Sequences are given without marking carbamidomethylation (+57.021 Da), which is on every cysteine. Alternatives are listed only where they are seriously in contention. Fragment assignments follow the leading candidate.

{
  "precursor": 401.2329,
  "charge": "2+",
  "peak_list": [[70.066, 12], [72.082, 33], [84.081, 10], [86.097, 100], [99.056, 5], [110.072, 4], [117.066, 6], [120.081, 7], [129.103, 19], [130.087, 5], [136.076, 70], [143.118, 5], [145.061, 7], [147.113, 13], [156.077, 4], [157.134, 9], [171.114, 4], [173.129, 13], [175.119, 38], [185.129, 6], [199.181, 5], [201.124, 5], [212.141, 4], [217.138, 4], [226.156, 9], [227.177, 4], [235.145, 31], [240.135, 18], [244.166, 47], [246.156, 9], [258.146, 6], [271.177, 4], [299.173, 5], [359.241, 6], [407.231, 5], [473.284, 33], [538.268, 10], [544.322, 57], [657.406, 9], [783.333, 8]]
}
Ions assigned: 175.119: y(1) | 246.156: y(2) | 359.241: y(3) | 473.284: y(4) | 544.322: y(5) | 657.406: y(6) | 145.061: b(2) | 258.146: b(3) | 240.135: b(3)-H2O | 117.066: a(2) | 157.134: int LA-CO | 173.129: int SL-CO | 185.129: int LA | 201.124: int SL | 299.173: int LAN | 86.097: imm(L/I)
Peptide matches: {"GSLANLAR": "high, 99%"}
Mods: none
Calculated mass: 800.4505 Da
Mass error: +1.0 ppm
Explained intensity: 51%
Bonds covered: 6 of 7
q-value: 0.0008
Protein: glutamate--tRNA ligase (SMACR_05130, A0A8S8ZMM9)
Protein's organism: Sordaria macrospora
Order not shown by the fragments: G1-S2

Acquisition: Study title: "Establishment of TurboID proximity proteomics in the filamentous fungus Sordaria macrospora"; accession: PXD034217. The origin of the sample is Sordaria macrospora. Conditions of this sample: material: mycelium; medium: Sordaria Westergaard's medium with 50 nM biotin and 40 mg/L arginine; time: 4 days growth; treatment: biotin boost 10 µM, 30 min; extract: biotin affinity purification (Strep-Tactin). The digestion used trypsin. Mass spectrometer used: Q Exactive HF. Charge deconvolution was applied to those fragments whose charge was readable.